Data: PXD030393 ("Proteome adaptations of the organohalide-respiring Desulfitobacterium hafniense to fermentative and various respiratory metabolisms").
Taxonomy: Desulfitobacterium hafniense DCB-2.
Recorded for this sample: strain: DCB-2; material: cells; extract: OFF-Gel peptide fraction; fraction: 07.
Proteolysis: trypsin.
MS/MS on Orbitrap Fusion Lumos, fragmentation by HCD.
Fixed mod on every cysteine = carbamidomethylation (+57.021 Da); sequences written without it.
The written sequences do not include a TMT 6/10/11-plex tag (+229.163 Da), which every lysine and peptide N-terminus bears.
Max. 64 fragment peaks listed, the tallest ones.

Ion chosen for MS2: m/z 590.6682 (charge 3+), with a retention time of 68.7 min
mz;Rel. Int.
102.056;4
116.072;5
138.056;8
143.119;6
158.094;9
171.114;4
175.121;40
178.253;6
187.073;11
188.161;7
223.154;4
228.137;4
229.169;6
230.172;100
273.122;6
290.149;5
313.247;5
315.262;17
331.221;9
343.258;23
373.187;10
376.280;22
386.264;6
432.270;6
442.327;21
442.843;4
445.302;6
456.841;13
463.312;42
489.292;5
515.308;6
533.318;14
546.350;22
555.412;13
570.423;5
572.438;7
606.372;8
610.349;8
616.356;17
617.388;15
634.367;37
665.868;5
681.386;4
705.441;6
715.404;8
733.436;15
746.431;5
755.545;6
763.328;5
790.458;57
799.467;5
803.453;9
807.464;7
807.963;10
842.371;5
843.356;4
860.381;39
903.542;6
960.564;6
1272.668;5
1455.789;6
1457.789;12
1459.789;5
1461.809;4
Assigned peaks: 223.154 is y2-H2O++, 228.137 is int GLG, 230.172 is whole tag, 331.221 is b1, 376.280 is y1, 432.270 is b2, 445.302 is y2-H2O, 463.312 is y2, 515.308 is b3-H2O, 533.318 is b3, 546.350 is y3-CH4SO, 606.372 is a4, 610.349 is y3, 616.356 is b4-H2O, 617.388 is y4-CH4SO, 634.367 is b4, 681.386 is y4, 705.441 is a5, 733.436 is b5, 746.431 is y5-CH4SO, 790.458 is b6, 803.453 is y6-CH4SO, 903.542 is b7, 960.564 is b8
Best hit: TTTTVGLGQ(+0.98)AM(+15.99)SK 98%
Modified residues: deamidation on Q9 and oxidation on M11
Formula: C69[13C]8H134N16[15N]2O26S
Theoretical neutral mass: 1768.9646 Da
Share of listed intensity explained: 53%
Bonds covered: 12 of 12
Protein match: Formate--tetrahydrofolate ligase 1 (fhs1, Q251P8)
Residues: 72-84
Neutral mass: 1768.983 Da
Order taken from the database: none